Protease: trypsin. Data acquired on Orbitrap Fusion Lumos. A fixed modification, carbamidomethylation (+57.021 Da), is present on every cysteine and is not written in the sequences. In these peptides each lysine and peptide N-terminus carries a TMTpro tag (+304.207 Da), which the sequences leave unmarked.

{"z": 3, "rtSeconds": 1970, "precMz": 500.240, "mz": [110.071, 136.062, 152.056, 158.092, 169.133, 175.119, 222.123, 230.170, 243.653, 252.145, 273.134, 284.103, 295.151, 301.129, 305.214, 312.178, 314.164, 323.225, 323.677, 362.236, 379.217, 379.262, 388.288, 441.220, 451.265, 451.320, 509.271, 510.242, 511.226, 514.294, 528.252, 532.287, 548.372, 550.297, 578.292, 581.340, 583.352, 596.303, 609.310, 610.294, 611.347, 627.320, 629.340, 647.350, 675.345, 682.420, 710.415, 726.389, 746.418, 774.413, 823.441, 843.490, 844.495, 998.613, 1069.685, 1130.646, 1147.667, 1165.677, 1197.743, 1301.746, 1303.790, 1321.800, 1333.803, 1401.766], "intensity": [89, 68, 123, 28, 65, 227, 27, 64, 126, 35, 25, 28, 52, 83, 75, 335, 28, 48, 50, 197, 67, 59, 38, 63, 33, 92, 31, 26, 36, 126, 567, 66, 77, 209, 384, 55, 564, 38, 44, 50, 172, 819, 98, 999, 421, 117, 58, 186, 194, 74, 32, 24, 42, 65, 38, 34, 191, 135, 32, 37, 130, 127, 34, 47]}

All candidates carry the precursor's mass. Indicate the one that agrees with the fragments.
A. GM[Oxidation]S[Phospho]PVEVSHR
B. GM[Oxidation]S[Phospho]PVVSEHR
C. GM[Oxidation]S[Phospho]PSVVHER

Option B: GM[Oxidation]S[Phospho]PVVSEHR.

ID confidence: firm
Fragment matches: y5 = 627.320, y4 = 528.252, b4-H3PO4 = 675.345, b3-H3PO4 = 578.292, y2 = 312.178, y1 = 175.119, b1 = 362.236, y6 = 726.389, immonium H = 110.071, cleaved tag = 305.214, b5-H3PO4 = 774.413, y3 = 441.220, y2-NH3 = 295.151, y5-NH3 = 610.294, y5-H2O = 609.310, y4-NH3 = 511.226, y7 = 823.441, b2 = 509.271, y5 2+ = 314.164, y1-NH3 = 158.092, y4-H2O = 510.242